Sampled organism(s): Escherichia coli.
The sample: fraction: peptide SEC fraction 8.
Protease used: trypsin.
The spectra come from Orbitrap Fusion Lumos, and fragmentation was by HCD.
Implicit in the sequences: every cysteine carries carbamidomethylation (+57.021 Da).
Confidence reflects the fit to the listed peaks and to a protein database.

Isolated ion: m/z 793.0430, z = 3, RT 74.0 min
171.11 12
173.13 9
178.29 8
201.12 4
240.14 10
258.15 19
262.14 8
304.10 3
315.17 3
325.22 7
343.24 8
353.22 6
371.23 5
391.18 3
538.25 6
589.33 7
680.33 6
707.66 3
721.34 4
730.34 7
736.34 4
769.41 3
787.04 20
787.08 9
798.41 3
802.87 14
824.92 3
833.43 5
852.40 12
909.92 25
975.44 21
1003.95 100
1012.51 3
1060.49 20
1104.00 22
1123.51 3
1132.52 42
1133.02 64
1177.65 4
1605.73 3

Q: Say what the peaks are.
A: y2 +DK 262.14, y3 +E 391.18, y4 +F 538.25, y6 +LF 798.41, y11^2+ 721.34, y12^2+ +Y 802.87, y13^2+ +V 852.40, y14^2+ +D 909.92, y15^2+ +M 975.44, y16^2+ +G 1003.95, y17^2+ +L 1060.49, y18^2+ +S 1104.00, y18^3+ 736.34, y19^2+ +G 1132.52, b2 +IG 171.11, b3 +S 258.15, b4 +L 371.23, y19-H2O^2+ 1123.51, b3-H2O 240.14, b4-H2O 353.22, a4 343.24, prec-H2O^3+ 787.04, internal-SL-CO 173.13, internal-SL 201.12, internal-GMD 304.10, internal-GSLG 315.17, y19^2+ isotope 1133.02

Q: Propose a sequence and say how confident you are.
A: IGSLGMDVYENERDLFFEDK
Estimated probability: 99%